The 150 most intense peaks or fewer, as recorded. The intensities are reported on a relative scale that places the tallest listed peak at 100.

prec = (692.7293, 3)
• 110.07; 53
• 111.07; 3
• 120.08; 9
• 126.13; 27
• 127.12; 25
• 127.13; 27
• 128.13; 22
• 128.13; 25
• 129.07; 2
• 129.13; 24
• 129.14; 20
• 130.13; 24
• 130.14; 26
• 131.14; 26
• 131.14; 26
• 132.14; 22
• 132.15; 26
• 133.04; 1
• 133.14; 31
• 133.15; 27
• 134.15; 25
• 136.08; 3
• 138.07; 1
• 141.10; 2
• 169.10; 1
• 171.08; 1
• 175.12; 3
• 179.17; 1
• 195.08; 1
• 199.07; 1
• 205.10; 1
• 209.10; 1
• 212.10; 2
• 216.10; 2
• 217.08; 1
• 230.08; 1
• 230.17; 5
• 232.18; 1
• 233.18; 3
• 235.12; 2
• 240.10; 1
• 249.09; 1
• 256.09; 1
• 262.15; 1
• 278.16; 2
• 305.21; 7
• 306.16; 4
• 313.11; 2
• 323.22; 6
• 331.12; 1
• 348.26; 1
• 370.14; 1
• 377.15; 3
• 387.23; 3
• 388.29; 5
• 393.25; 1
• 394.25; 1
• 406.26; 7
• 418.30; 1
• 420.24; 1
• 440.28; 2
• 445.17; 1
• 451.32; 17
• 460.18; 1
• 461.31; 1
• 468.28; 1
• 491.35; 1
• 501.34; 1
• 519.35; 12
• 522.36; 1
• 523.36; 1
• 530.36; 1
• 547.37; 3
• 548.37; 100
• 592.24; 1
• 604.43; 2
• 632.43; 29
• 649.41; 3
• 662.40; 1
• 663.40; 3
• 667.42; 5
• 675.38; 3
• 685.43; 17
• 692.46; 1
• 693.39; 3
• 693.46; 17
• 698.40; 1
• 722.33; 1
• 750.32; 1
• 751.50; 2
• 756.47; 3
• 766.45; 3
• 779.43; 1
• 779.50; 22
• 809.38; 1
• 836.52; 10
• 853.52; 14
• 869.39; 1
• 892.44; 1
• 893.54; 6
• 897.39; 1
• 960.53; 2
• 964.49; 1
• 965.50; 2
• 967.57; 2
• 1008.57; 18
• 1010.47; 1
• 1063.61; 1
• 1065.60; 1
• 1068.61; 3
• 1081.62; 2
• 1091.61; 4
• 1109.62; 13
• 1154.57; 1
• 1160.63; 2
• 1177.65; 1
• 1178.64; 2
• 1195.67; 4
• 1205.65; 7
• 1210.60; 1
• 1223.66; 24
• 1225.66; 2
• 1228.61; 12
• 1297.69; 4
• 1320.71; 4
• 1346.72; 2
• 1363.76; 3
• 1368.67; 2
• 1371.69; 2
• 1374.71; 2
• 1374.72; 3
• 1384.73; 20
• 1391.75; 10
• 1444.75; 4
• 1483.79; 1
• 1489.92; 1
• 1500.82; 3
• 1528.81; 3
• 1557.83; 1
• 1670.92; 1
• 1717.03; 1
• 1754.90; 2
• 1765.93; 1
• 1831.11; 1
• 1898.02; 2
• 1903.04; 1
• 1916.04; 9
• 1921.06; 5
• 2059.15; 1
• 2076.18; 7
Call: [TMTpro]-TLLFGGDTNPAHPK[TMTpro] [0.99]
Monoisotopic mass: 2075.1661 Da; Precursor mass error: +0.0 ppm; Share of listed intensity explained: 83%; Bonds covered: 13 of 13; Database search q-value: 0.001; Source protein: Protein-serine/threonine kinase (Pdk3, A6IPZ9); Organism: Rattus norvegicus; Observed mass: 2075.166 Da; Stretches of unproven order: none
Marked peaks:
H immonium	110.07
H immonium+i	111.07
F immonium	120.08
tag reporter	126.13
tag reporter	127.12
tag reporter	127.13
tag reporter	128.13
tag reporter	128.13
tag reporter	129.13
tag reporter	129.14
tag reporter	130.13
tag reporter	130.14
tag reporter	131.14
tag reporter	131.14
tag reporter	132.14
tag reporter	132.15
tag reporter	133.14
tag reporter	133.15
tag reporter	134.15
internal PA-CO	141.10
internal PA	169.10
internal DT-H2O	199.07
internal FG	205.10
internal AH	209.10
internal NP	212.10
internal TN	216.10
internal DT	217.08
internal GGD	230.08
internal HP	235.12
intact tag	305.21
internal PAH	306.16
internal DTN-H2O	313.11
internal DTN	331.12
internal FGGD	377.15
b1	406.26
y1	451.32
a2	491.35
b2-H2O	501.34
b2	519.35
y2-H2O	530.36
y2	548.37
a3	604.43
b3	632.43
y3-H2O	667.42
y3	685.43
a4	751.50
y4	756.47
b4	779.50
b5	836.52
y5	853.52
b6	893.54
y6	967.57
b7	1008.57
y7	1068.61
a8	1081.62
b8-H2O	1091.61
b8	1109.62
a9	1195.67
b9-H2O	1205.65
b9	1223.66
y10	1297.69
b10	1320.71
a11	1363.76
b11-NH3	1374.72
b11	1391.75
y11	1444.75
a12	1500.82
b12	1528.81
y12	1557.83
y13	1670.92
prec	2076.18

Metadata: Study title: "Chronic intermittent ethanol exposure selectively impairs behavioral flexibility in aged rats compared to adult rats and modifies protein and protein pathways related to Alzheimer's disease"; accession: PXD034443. The sample was obtained from Rattus norvegicus. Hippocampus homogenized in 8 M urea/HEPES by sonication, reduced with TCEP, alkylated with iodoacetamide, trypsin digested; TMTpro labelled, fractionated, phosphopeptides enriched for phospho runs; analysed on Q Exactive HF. Recorded for this sample: material: hippocampus; time: young adult (8 weeks old at start); tmt mix: ethanol gavage and water gavage rats; fraction: 14. Protease: trypsin. Recorded on Q Exactive HF.